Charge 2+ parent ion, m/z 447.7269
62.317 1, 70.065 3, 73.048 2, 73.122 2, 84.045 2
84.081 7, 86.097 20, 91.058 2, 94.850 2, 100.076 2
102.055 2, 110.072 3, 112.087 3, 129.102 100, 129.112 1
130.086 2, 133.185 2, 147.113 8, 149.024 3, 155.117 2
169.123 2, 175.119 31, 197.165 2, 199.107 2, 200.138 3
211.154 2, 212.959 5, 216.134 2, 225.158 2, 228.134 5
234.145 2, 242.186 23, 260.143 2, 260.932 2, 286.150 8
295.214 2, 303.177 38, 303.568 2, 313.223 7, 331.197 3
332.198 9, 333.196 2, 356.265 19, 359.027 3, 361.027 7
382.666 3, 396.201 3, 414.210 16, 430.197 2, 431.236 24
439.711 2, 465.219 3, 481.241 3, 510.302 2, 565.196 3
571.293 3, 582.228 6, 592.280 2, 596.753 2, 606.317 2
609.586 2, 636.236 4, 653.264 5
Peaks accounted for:
175.119,y1 +R
303.177,y2 +Q
431.236,y3 +Q
582.228,y4 +C(triox)
653.264,y5 +A
242.186,b2 +LK
313.223,b3 +A
592.280,b5 +C(triox)Q
286.150,y2-NH3
414.210,y3-NH3
565.196,y4-NH3
636.236,y5-NH3
382.666,y6-NH3(2+)
225.158,b2-NH3
295.214,b3-H2O
200.138,internal KA
84.045,Q-NH3 immonium
84.081,K-NH3 immonium
86.097,L/I immonium
112.087,R-NH3 immonium
129.112,R immonium
Peptide candidates:
1. LKAC(triox)QQR (highly likely, 90%)
Calculated mass: 893.4389 Da
Precursor mass error: +0.4 ppm
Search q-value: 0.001
Organism: Bos taurus
Order not shown by the fragments: L1-K2

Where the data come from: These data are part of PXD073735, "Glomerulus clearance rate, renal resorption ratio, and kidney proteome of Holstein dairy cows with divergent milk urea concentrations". This one is from Bos taurus. The sample: strain: German Holstein; material: kidney cortex and medulla; medium: total mixed ration, 15% crude protein. Protein cleavage by trypsin. The mass spectrometer was Q Exactive HF.